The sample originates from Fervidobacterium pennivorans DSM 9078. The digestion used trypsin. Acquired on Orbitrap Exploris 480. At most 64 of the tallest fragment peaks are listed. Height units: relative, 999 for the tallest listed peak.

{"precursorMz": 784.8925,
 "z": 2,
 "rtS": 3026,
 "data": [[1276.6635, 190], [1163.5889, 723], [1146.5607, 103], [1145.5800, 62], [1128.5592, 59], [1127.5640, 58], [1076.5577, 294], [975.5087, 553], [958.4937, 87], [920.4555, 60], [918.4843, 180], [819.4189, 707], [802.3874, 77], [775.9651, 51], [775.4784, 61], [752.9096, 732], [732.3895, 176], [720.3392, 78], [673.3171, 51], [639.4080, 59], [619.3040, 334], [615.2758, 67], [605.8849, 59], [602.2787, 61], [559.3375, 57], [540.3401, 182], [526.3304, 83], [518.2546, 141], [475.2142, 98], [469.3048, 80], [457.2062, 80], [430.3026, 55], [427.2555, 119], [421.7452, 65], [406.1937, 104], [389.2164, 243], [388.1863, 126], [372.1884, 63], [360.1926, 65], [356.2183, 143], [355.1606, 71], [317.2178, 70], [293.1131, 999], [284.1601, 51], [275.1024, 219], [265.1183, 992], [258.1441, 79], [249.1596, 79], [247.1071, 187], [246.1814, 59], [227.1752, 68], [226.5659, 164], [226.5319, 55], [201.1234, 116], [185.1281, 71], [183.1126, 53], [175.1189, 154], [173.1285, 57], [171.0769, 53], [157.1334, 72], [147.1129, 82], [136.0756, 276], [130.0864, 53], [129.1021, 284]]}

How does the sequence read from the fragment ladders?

The precursor has m/z 784.8925 and charge 2+, which gives a neutral mass of 1567.770 Da.

The y ladder begins at 19.018 (water plus a proton) and is read from the C-terminus:
y1 147.1129: +128.0951 = K
y3 389.2164: +242.1035 = tentatively N + Q, order unknown
y4 518.2546: +129.0382 = E
y5 619.3040: +101.0494 = T
y6 732.3895: +113.0855 = L/I
y7 819.4189: +87.0294 = S
y8 918.4843: +99.0654 = V
y9 975.5087: +57.0244 = G
y10 1076.5577: +101.0490 = T
y11 1163.5889: +87.0312 = S
y12 1276.6635: +113.0746 = L/I
The last y ion falls 292.11 short of MH+, which corresponds to tentatively E + Y, order unknown

Beginning at a proton (1.007), read the b ions from the N-terminus:
b2 293.1131: +292.1058 = tentatively E + Y, order unknown
b3 406.1937: +113.0806 = L/I

Combined: {292.1058}LSTGVSLTE{242.1035}K. These steps give only the mass of each gap. Leu and Ile weigh the same, so both are written L.

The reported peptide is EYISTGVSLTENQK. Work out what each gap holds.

292.1058: EY, 292.106 by calculation
242.1035: NQ, 242.102 by calculation
The whole peptide comes to 1567.773 Da, against 1567.770 measured.

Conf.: 99%
Fragment ions:
129.1021  y1-18
130.0864  y1-17
136.0756  imm Y
147.1129  y1
173.1285  int(IS-28)
183.1126  int(IS-18)
201.1234  int(IS)
258.1441  y2-17
265.1183  a2
275.1024  b2-18
293.1131  b2
372.1884  y3-17
388.1863  b3-18
389.2164  y3
406.1937  b3
475.2142  b4-18
518.2546  y4
602.2787  y5-17
619.3040  y5
732.3895  y6
802.3874  y7-17
819.4189  y7
918.4843  y8
958.4937  y9-17
975.5087  y9
1076.5577  y10
1145.5800  y11-18
1146.5607  y11-17
1163.5889  y11
1276.6635  y12